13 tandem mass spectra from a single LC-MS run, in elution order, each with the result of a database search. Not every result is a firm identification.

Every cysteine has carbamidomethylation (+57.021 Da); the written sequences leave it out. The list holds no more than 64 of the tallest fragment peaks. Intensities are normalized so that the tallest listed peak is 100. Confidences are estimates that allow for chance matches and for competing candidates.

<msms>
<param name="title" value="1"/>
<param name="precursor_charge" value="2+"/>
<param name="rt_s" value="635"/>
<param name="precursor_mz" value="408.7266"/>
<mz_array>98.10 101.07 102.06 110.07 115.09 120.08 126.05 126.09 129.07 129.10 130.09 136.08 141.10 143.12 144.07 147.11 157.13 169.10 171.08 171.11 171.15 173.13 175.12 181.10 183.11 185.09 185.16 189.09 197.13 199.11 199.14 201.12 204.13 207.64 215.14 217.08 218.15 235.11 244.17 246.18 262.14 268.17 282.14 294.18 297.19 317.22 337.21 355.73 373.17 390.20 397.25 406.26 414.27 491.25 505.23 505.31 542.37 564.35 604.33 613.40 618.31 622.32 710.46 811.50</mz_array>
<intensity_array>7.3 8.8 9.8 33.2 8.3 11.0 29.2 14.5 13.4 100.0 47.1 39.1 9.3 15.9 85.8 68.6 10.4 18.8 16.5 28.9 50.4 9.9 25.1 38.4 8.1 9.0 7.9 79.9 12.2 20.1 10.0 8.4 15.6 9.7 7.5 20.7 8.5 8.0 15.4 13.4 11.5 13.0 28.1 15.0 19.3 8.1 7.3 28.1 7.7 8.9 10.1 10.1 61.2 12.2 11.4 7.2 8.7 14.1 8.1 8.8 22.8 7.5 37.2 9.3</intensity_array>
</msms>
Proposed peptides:
1. VVIDQDK, probability 85%
Monoisotopic mass: 815.4389 Da
Intensity explained: 26%
Backbone bonds with an ion: 5 of 6
Ions assigned:
* 147.11 = y1+
* 262.14 = y2+
* 390.20 = y3+
* 505.23 = y4+
* 618.31 = y5+
* 199.14 = b2+
* 129.10 = y1-H2O+
* 130.09 = y1-NH3+
* 373.17 = y3-NH3+
* 171.15 = a2+
* 101.07 = immonium Q

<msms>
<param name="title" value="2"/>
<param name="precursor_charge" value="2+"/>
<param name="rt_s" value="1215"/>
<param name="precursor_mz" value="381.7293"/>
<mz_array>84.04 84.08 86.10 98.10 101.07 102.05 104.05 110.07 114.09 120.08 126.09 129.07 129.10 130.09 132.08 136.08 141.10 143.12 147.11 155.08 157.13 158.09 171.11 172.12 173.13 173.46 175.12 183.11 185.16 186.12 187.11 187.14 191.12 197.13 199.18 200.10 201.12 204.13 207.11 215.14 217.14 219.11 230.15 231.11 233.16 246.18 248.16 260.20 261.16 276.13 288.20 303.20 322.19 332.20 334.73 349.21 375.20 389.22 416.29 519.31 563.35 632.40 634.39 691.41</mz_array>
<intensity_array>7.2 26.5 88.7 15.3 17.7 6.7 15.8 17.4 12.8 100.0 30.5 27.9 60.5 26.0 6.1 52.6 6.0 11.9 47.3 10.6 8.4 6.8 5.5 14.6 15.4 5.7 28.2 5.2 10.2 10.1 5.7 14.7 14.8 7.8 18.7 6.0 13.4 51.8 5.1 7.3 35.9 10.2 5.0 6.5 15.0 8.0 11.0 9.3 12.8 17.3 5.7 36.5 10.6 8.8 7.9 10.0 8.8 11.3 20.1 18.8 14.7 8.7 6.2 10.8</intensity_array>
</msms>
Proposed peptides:
1. AGAFLVGK, probability 99%
Monoisotopic mass: 761.4436 Da
Intensity explained: 52%
Backbone bonds with an ion: 7 of 7
Ions assigned:
* 147.11 = y1+
* 204.13 = y2+
* 303.20 = y3+
* 416.29 = y4+
* 563.35 = y5+
* 634.39 = y6+
* 691.41 = y7+
* 129.07 = b2+
* 200.10 = b3+
* 129.10 = y1-H2O+
* 130.09 = y1-NH3+
* 186.12 = y2-H2O+
* 187.11 = y2-NH3+
* 101.07 = a2+
* 276.13 = internal GAF
* 332.20 = internal AFL
* 389.22 = internal GAFL
* 84.08 = immonium K-NH3
* 86.10 = immonium L/I
* 120.08 = immonium F

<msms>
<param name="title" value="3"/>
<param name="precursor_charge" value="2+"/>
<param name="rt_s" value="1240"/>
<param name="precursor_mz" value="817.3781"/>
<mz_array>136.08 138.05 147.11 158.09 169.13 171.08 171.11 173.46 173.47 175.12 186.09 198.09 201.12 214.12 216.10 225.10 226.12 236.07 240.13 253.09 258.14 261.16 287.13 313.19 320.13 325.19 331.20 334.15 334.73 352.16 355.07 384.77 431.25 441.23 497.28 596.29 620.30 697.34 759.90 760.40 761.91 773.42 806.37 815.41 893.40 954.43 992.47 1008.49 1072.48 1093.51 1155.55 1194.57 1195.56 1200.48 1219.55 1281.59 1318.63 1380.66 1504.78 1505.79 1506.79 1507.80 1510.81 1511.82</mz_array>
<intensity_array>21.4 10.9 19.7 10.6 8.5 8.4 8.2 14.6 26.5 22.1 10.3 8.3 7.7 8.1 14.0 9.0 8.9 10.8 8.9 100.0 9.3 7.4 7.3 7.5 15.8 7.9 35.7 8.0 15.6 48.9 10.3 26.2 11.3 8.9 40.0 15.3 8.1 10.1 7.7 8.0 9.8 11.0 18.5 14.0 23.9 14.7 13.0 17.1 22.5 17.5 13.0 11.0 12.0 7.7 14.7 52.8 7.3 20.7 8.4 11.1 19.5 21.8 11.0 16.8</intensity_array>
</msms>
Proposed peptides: no peptide assigned
Some peaks fit a peptide that may have been co-isolated: DHVSTTVSPMCGVSR, 2+, precursor 816.88. Ions: y1+ 175.12, b2+ 253.09, b3+ 352.16, y7+ 806.37, y8+ 893.40, y9+ 992.47, y10+ 1093.51, y11+ 1194.57, y12+ 1281.59, y13+ 1380.66

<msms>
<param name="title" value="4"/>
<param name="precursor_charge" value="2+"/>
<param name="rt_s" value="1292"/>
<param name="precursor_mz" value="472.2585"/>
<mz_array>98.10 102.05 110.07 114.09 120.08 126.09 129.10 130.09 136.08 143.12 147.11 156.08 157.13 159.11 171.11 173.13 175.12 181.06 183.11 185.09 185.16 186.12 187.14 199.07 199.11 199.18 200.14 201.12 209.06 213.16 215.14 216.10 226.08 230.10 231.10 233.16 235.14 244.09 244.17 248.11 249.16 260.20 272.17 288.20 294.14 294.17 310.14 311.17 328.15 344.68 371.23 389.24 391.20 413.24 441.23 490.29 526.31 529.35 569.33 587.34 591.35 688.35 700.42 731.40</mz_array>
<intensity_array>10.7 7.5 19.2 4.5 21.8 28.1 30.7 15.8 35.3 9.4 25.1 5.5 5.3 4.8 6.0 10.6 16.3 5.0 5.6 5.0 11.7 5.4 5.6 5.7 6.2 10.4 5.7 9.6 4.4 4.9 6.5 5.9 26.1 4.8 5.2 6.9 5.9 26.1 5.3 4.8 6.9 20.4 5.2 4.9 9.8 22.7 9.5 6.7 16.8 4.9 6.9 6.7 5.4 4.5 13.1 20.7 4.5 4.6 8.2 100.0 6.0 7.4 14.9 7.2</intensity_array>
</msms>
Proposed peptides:
1. ENLPTELK, probability 98%
Monoisotopic mass: 942.5022 Da
Intensity explained: 52%
Backbone bonds with an ion: 6 of 7
Ions assigned:
* 147.11 = y1+
* 260.20 = y2+
* 389.24 = y3+
* 490.29 = y4+
* 587.34 = y5+
* 294.17 = y5++
* 700.42 = y6+
* 244.09 = b2+
* 129.10 = y1-H2O+
* 130.09 = y1-NH3+
* 371.23 = y3-H2O+
* 569.33 = y5-H2O+
* 226.08 = b2-H2O+
* 102.05 = a1+
* 216.10 = a2+
* 171.11 = internal PT-CO
* 199.11 = internal PT
* 231.10 = internal TE
* 310.14 = internal PTE-H2O
* 328.15 = internal PTE
* 441.23 = internal LPTE

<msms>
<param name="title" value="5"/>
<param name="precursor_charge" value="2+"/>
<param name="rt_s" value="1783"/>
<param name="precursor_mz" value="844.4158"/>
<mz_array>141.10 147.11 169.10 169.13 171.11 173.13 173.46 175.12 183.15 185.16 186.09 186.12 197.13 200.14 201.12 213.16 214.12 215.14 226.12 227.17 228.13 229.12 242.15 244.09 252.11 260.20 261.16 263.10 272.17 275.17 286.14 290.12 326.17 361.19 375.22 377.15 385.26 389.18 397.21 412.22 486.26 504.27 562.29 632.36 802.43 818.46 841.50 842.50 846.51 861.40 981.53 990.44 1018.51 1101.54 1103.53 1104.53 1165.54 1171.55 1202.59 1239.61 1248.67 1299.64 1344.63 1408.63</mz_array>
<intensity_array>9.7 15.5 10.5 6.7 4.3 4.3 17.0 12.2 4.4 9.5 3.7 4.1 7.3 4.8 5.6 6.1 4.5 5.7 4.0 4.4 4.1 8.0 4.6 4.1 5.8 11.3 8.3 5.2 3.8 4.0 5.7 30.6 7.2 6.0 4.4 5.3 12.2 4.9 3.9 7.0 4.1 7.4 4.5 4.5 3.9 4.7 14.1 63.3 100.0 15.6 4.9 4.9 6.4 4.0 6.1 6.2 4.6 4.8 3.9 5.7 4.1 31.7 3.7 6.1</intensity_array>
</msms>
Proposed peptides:
1. AAM[Oxidation]VPVLEPSDSQEAK, probability 95%
Monoisotopic mass: 1686.8135 Da
Intensity explained: 24%
Backbone bonds with an ion: 8 of 15
Ions assigned:
* 147.11 = y1+
* 562.29 = y5+
* 861.40 = y8+
* 990.44 = y9+
* 1103.53 = y10+
* 1202.59 = y11+
* 1299.64 = y12+
* 290.12 = b3+
* 389.18 = b4+
* 200.14 = y2-H2O+
* 201.12 = y2-NH3+
* 226.12 = b3-CH4SO+
* 361.19 = a4+
* 1104.53 = y10+ M+1

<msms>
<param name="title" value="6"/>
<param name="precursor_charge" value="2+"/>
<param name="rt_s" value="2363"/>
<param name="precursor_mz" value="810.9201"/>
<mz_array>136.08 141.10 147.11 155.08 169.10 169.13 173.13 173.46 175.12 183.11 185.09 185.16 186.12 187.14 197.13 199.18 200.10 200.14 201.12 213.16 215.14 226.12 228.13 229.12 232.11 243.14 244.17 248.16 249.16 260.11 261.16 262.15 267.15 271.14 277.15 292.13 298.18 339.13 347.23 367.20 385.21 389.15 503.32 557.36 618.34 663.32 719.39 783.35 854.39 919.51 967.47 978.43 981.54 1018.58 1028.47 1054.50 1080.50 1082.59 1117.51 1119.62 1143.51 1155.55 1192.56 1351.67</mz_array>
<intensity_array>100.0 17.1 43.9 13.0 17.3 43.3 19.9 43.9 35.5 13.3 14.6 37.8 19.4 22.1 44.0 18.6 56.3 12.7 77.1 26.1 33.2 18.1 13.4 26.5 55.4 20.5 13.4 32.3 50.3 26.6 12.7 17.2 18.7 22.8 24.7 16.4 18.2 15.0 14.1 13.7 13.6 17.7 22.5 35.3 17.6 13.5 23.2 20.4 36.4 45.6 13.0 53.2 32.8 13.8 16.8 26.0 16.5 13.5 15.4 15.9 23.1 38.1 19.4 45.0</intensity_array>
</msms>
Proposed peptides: not identified

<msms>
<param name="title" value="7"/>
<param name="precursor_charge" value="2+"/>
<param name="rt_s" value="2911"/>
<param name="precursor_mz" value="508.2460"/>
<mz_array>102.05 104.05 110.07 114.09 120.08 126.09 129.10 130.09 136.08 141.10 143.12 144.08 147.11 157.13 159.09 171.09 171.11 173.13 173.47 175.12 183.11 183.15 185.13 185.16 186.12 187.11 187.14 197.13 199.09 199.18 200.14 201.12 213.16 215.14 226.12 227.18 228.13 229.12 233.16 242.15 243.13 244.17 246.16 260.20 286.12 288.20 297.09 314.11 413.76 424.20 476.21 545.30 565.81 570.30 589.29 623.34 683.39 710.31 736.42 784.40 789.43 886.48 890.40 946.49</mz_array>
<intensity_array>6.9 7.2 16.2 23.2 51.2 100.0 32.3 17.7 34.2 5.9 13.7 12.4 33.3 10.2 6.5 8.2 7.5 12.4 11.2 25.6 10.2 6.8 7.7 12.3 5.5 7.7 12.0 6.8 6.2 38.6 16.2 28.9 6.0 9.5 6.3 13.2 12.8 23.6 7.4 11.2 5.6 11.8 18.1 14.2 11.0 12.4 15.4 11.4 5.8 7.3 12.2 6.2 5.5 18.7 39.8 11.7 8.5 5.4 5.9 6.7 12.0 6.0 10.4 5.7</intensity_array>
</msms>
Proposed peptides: no confident match

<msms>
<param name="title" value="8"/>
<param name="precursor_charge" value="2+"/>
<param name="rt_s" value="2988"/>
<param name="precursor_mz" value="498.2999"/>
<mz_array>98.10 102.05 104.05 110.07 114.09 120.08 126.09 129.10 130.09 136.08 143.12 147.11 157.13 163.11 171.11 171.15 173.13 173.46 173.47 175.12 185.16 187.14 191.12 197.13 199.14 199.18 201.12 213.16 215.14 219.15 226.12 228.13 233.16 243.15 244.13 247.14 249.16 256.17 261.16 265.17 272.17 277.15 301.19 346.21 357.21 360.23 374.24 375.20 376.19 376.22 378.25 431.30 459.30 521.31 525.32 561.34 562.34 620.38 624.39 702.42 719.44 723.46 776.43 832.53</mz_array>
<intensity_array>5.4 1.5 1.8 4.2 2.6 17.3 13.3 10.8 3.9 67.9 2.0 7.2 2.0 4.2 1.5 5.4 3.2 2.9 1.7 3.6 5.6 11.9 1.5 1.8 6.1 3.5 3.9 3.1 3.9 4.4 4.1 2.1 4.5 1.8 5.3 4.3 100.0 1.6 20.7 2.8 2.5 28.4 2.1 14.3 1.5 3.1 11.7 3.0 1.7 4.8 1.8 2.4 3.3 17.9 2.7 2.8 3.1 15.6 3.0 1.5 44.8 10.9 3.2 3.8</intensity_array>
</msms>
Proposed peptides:
1. YIVVFLNK, probability 98%
Monoisotopic mass: 994.5852 Da
Intensity explained: 77%
Backbone bonds with an ion: 7 of 7
Ions assigned:
* 147.11 = y1+
* 261.16 = y2+
* 374.24 = y3+
* 521.31 = y4+
* 620.38 = y5+
* 719.44 = y6+
* 360.23 = y6++
* 832.53 = y7+
* 277.15 = b2+
* 376.22 = b3+
* 129.10 = y1-H2O+
* 130.09 = y1-NH3+
* 243.15 = y2-H2O+
* 244.13 = y2-NH3+
* 357.21 = y3-NH3+
* 702.42 = y6-NH3+
* 249.16 = a2+
* 171.15 = internal VV-CO
* 185.16 = internal IV-CO
* 199.14 = internal VV
* 213.16 = internal IV
* 219.15 = internal VF-CO
* 228.13 = internal LN
* 247.14 = internal VF
* 346.21 = internal VVF
* 375.20 = internal FLN
* 459.30 = internal IVVF
* 120.08 = immonium F
* 136.08 = immonium Y

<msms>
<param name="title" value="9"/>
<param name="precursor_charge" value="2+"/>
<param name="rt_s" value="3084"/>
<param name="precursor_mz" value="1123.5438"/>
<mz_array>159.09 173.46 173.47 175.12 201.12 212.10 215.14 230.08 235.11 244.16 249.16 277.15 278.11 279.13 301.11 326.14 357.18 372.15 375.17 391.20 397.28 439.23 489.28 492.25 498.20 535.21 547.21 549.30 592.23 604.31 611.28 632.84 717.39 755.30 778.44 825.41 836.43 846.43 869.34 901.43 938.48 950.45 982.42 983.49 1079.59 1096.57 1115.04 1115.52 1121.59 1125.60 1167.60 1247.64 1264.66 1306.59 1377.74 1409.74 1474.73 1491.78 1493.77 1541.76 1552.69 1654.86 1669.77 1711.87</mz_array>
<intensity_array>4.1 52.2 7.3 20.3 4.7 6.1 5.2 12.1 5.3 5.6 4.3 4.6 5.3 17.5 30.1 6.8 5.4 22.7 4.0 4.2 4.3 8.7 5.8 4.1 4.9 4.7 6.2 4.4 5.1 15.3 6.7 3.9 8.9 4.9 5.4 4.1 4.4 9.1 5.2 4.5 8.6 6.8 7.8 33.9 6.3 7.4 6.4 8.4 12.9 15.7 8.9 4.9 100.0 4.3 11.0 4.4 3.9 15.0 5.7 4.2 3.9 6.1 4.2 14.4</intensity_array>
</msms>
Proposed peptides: not identified

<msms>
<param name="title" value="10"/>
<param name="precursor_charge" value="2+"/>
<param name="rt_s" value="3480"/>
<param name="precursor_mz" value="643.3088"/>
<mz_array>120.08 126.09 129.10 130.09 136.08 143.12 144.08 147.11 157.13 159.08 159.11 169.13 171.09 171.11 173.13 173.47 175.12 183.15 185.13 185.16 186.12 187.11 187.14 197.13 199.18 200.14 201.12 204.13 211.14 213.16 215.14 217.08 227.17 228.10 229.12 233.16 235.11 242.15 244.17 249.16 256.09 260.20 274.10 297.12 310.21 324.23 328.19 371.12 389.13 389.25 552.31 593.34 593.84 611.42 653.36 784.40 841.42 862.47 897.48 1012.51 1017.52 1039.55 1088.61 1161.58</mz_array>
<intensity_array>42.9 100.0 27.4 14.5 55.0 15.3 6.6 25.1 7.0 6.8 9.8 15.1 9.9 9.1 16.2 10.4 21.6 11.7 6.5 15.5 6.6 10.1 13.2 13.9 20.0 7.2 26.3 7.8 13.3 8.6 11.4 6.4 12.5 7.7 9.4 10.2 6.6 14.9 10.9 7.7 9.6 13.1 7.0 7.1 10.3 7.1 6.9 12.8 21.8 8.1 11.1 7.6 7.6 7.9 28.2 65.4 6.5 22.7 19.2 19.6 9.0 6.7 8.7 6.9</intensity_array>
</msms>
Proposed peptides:
1. KESEEMYKGGK, probability 70%
Ions assigned:
* 147.11 = y1+
* 204.13 = y2+
* 389.25 = y4+
* 552.31 = y5+
* 129.10 = y1-H2O+
* 130.09 = y1-NH3+
* 186.12 = y2-H2O+
* 187.11 = y2-NH3+
* 136.08 = immonium Y

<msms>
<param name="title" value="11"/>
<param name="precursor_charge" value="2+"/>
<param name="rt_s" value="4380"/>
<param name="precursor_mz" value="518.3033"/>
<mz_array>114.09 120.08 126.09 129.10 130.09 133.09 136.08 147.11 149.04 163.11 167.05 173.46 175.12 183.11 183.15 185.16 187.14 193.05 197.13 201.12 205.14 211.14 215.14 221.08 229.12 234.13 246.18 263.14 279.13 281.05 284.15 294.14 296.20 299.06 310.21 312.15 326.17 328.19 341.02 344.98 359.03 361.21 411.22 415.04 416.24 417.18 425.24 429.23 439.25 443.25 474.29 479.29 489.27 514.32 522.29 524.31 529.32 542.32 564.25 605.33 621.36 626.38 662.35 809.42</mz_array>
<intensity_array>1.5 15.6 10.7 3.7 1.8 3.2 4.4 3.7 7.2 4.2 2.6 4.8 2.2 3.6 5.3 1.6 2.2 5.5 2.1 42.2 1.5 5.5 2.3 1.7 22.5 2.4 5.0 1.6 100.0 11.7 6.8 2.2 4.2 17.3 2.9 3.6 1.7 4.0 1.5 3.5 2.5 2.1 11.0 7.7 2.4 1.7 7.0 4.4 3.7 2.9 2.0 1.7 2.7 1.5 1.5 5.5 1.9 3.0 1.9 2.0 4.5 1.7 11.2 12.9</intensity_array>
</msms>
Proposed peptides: unassigned

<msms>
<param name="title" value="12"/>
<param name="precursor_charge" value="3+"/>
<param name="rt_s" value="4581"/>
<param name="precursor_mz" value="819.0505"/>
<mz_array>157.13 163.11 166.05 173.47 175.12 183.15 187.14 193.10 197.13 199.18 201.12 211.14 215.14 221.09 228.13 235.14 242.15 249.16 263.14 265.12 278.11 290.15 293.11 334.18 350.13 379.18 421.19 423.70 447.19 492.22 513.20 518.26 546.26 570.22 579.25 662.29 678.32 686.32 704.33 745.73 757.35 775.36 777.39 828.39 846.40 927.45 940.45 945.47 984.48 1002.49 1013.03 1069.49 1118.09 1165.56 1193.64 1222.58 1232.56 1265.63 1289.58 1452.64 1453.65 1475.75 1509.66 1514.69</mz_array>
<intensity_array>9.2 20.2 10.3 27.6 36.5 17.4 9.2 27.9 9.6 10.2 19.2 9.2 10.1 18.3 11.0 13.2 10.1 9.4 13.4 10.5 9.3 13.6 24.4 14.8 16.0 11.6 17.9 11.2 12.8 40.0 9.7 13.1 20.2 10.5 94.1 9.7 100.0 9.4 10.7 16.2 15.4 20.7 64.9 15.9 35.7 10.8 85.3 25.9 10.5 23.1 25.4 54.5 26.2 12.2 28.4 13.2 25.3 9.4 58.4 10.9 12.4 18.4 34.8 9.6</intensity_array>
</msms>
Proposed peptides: unknown

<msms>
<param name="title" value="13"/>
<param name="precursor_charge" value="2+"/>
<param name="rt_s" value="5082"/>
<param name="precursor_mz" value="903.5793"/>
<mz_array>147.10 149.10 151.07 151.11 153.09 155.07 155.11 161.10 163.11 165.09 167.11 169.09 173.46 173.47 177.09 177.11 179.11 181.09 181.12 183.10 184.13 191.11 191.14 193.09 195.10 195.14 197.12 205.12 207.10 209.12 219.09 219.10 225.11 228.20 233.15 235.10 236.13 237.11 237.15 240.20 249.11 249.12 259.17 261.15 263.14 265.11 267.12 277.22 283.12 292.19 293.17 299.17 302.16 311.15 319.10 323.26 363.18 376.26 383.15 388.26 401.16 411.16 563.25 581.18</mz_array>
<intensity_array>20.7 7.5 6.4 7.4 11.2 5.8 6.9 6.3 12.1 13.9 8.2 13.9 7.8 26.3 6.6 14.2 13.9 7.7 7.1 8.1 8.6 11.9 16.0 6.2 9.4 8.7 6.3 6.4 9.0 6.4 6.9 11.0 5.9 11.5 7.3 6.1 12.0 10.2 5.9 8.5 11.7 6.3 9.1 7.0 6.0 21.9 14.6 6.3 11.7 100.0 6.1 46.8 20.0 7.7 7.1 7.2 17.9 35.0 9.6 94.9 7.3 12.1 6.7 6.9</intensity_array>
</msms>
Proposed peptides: unidentified

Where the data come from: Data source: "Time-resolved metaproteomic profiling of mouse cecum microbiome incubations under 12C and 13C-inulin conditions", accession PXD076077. Mouse cecal microbial communities were incubated anaerobically in diluted medium with inulin, either unlabeled or uniformly 13C-labeled, to trace substrate assimilation into proteins by proteomic stable isotope probing. Samples were taken over a 24-hour time course (0–24 h) with biological replicates and analysed by label-free metaproteomics. The digestion used trypsin. Instrument: Orbitrap Fusion (fragmentation by HCD).